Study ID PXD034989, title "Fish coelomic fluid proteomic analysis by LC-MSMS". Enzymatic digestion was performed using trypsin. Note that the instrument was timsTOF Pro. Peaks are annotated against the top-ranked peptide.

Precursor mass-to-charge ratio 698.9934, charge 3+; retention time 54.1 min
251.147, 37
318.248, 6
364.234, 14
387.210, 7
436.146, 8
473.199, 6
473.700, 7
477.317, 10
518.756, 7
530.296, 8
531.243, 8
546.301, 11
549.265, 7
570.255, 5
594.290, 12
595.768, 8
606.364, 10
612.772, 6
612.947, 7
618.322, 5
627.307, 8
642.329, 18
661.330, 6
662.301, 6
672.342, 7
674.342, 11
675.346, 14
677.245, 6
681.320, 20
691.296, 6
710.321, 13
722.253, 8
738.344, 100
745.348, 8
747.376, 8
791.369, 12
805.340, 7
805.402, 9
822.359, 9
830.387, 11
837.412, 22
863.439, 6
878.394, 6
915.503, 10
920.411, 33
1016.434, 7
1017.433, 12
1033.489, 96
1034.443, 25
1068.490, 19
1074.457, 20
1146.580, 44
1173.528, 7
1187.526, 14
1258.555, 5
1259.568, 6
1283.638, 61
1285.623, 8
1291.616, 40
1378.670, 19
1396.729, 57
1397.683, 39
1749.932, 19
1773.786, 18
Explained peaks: [(594.290, "y6"), (681.320, "y7"), (738.344, "y8"), (837.412, "y9"), (1773.786, "y18"), (1187.526, "b11"), (1258.555, "b12"), (674.342, "y8-64"), (878.394, "y18-18^2+"), (710.321, "b7-18"), (1259.568, "b12 13C")]
Possible peptides: {"(pyro)-QLPDGSFKEDSAVGSSGM(ox)VGK": "90%"}
Molecular formula: C88H139N23O34S
Calculated mass: 2093.9576 Da
Matched intensity: 21%
Bond coverage: 6 of 20
Precursor neutral mass: 2093.958 Da
Residues the ladder does not order: Q1-P3, D4-S11, S16-K21